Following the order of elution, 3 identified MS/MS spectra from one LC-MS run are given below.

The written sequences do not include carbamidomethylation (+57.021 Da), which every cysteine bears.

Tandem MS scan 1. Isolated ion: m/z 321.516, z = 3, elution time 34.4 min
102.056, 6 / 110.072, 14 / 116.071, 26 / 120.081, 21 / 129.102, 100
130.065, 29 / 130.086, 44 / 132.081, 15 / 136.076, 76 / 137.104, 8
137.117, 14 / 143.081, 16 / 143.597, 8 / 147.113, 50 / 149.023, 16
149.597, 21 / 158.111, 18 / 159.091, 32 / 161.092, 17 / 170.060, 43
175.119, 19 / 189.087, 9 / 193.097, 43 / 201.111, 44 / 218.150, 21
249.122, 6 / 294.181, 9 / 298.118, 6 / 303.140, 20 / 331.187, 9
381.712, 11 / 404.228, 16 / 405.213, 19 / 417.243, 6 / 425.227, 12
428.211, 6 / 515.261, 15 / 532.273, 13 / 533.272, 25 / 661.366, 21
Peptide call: ISTKEWAK - 99%
What each peak is: {"129.102": "y1-H2O", "147.113": "y1", "130.086": "y1-NH3", "159.091": "imm W", "533.272": "y4", "661.366": "y5", "218.150": "y2", "404.228": "y3", "515.261": "y4-H2O", "425.227": "y7^2", "381.712": "y6^2", "331.187": "y5^2", "102.056": "imm E"}

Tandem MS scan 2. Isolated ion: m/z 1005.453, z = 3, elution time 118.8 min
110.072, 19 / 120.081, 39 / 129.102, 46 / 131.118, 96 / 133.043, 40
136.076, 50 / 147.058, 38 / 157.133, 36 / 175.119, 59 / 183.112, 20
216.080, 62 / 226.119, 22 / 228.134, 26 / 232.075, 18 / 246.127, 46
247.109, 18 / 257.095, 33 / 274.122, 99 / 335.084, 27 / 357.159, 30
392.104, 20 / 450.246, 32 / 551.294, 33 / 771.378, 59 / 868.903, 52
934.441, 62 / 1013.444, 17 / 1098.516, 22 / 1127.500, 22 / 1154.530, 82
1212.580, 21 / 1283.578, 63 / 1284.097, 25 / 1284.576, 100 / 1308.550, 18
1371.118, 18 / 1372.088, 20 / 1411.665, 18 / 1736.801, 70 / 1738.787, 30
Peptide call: [Carbamyl]-LCMGSGLNLCEPNNKEGYYGYTGAFR - 90%
What each peak is: {"274.122": "int LC", "1154.530": "y10", "1736.801": "y15", "1283.578": "y11", "934.441": "y8", "175.119": "y1", "771.378": "y7", "868.903": "y15^2", "136.076": "imm Y", "246.127": "int LC-CO", "129.102": "a1", "133.043": "imm C(cam)", "120.081": "imm F", "551.294": "y5", "450.246": "y4", "228.134": "int LN", "1284.097": "y23^2", "1411.665": "y12", "1013.444": "y17^2"}

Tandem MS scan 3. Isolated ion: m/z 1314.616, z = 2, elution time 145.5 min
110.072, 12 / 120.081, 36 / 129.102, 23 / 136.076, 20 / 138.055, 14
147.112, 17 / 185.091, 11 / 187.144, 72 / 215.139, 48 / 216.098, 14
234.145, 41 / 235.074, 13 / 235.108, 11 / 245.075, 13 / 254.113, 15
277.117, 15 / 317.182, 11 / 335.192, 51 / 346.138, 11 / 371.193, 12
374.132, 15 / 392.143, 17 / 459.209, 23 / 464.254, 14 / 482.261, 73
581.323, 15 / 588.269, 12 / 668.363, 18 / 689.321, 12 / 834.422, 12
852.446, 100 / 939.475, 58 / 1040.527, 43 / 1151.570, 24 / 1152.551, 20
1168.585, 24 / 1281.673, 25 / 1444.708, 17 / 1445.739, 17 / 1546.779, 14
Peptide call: TIEDFESM[Oxidation]NTYLQTSPSSVFTSK - 99%
What each peak is: {"852.446": "y8", "482.261": "y4", "187.144": "a2", "939.475": "y9", "335.192": "y3", "215.139": "b2", "1040.527": "y10", "234.145": "y2", "120.081": "imm F", "1281.673": "y12", "1168.585": "y11", "459.209": "b4", "129.102": "y1-H2O", "136.076": "imm Y", "668.363": "y6", "147.112": "y1", "392.143": "int EDF", "277.117": "int FE", "581.323": "y5", "374.132": "int EDF-H2O", "216.098": "int NT", "464.254": "y4-H2O", "235.074": "int SM[Oxidation]", "245.075": "int ED", "371.193": "int PSSV", "588.269": "b5-H2O", "317.182": "y3-H2O", "185.091": "int SP"}

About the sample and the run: Biological source: Homo sapiens. Conditions of this sample: material: breast tumour tissue (FFPE) spiked with super-SILAC mix. Enzyme: trypsin. Fragmentation: HCD.